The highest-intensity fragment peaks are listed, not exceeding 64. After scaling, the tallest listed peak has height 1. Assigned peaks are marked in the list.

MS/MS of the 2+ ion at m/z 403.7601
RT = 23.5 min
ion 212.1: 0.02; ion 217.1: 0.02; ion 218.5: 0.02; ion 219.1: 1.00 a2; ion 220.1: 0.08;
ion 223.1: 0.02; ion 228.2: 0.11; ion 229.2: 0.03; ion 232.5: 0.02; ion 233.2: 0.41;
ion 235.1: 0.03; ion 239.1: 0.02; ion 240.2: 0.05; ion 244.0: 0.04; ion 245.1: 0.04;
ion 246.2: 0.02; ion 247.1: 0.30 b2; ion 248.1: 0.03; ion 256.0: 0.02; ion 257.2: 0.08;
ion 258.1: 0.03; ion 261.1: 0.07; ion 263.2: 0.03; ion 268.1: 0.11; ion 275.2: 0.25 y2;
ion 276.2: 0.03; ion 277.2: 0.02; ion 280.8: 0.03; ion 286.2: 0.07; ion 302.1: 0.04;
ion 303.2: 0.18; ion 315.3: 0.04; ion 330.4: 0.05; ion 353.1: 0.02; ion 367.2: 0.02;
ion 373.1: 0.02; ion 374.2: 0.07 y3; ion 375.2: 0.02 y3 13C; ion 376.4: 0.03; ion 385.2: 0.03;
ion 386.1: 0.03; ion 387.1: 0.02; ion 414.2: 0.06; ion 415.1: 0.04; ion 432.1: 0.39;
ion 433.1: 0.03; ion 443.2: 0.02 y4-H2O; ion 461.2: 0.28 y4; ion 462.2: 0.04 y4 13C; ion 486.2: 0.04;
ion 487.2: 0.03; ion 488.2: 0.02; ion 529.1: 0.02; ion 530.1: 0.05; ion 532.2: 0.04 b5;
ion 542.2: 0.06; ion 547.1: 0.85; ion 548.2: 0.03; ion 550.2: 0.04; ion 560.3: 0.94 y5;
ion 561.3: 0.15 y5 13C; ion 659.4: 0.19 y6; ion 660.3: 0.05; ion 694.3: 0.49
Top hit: FVVSVKK, probability 99%
Mods: none
Precursor mass error: -0.7 ppm
Intensity explained: 44%
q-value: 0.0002
Precursor neutral mass: 805.506 Da
Order not shown by the fragments: none

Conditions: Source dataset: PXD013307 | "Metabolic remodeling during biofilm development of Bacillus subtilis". Source organism: Bacillus subtilis subsp. subtilis NCIB 3610 = ATCC 6051 = DSM 10. Sample details: strain: NCIB 3610; material: pellicle biofilm cells; time: 28 h. Proteolysis: trypsin. Fragmented by HCD. Fragments were measured at unit resolution, so match them within 0.5 m/z.